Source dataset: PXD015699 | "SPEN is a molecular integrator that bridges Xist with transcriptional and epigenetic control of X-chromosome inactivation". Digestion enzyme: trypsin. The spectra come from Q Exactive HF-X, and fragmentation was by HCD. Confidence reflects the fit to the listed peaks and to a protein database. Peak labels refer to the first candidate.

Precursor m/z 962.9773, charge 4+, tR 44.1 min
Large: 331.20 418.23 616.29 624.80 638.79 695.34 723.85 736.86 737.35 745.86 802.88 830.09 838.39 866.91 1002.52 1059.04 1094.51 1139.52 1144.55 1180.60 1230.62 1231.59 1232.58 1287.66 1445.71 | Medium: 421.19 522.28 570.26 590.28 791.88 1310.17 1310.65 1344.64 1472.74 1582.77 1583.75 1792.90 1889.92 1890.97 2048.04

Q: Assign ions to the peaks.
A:
- y_3+ +PSK, 331.20
- y_4+ +S, 418.23
- y_6+ +GD, 590.28
- y_7+ +F, 737.35
- y_8+ +T, 838.39
- y_10+ +QQ, 1094.51
- y_11++ +H, 616.29
- y_12+ +L, 1344.64
- y_13+ +T, 1445.71
- y_14+ +H, 1582.77
- y_14++, 791.88
- y_16+ +PI, 1792.90
- y_17+ +P, 1889.92
- y_19++ +NL, 1059.04
- y_22++ +TNQ, 1230.62
- b_4+, 522.28
- b_9+, 1139.52
- b_9++, 570.26
- b_10++ +H, 638.79
- b_11++ +L, 695.34
- b_12++ +T, 745.86
- b_13++ +N, 802.88
- b_14++ +Q, 866.91
- b_29+++, 1144.55
- b_12-H2O++, 736.86

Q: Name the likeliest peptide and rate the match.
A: DLHRYPNQDHLTNQNLPPIHTLHQQTFGDSPSK - high

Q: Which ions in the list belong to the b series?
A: b4, b9, b10, b11, b12, b13, b14 and b29.

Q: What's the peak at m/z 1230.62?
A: The peak at m/z 1230.62 belongs to y_22++, i.e. the last 22 residues (TNQNLPPIHTLHQQTFGDSPSK), charge 2+.